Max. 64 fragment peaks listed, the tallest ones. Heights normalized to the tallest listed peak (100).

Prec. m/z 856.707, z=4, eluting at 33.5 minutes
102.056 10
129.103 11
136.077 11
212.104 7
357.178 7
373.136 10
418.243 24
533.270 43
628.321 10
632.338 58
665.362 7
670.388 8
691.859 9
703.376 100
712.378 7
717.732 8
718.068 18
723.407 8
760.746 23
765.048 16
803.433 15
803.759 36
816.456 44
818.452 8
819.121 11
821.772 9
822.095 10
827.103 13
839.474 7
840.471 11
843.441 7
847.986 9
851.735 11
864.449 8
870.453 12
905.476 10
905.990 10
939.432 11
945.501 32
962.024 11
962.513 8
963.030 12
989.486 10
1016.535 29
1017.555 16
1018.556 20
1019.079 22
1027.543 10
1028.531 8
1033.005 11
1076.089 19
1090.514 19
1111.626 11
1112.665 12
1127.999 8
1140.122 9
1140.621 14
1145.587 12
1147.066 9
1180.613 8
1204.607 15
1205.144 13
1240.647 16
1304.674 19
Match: AGPELTAHHIQVQKGEILLDQEAELAVDAATR
Probability: 90%
PTMs: none; Matched intensity: 56%; Cleavages seen: 15 of 31; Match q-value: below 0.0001
Fragment matches:
102.056 10 Imm-E
129.103 11 n/a
136.077 11 n/a
212.104 7 n/a
357.178 7 internal-LDQ
373.136 10 internal-DQE
418.243 24 y4
533.270 43 y5
628.321 10 y12-18^2+
632.338 58 y6
665.362 7 n/a
670.388 8 n/a
691.859 9 b13^2+
703.376 100 y7
712.378 7 n/a
717.732 8 b20^3+
718.068 18 b20^3+ iso1
723.407 8 n/a
760.746 23 n/a
765.048 16 n/a
803.433 15 b22^3+
803.759 36 n/a
816.456 44 y8
818.452 8 n/a
819.121 11 n/a
821.772 9 n/a
822.095 10 n/a
827.103 13 b23^3+
839.474 7 n/a
840.471 11 n/a
843.441 7 n/a
847.986 9 n/a
851.735 11 n/a
864.449 8 y16^2+
870.453 12 n/a
905.476 10 b17^2+
905.990 10 n/a
939.432 11 n/a
945.501 32 y9
962.024 11 b18^2+
962.513 8 n/a
963.030 12 n/a
989.486 10 n/a
1016.535 29 y10
1017.555 16 n/a
1018.556 20 b19^2+
1019.079 22 n/a
1027.543 10 b10
1028.531 8 n/a
1033.005 11 n/a
1076.089 19 b20^2+
1090.514 19 n/a
1111.626 11 n/a
1112.665 12 n/a
1127.999 8 n/a
1140.122 9 b21^2+
1140.621 14 b21^2+ iso1
1145.587 12 y11
1147.066 9 n/a
1180.613 8 n/a
1204.607 15 n/a
1205.144 13 n/a
1240.647 16 n/a
1304.674 19 b24^2+

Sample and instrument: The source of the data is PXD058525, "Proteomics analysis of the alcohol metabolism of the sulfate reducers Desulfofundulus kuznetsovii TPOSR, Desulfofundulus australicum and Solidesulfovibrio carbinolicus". Recorded for this sample: material: cells; genotype: wild type; treatment: electron donor: ethanol; dose: 20 mM; medium: sulfate basal medium with cobalt and vitamin B12; time: mid-exponential phase. Digest: trypsin. Acquired on Orbitrap Exploris 480 with HCD.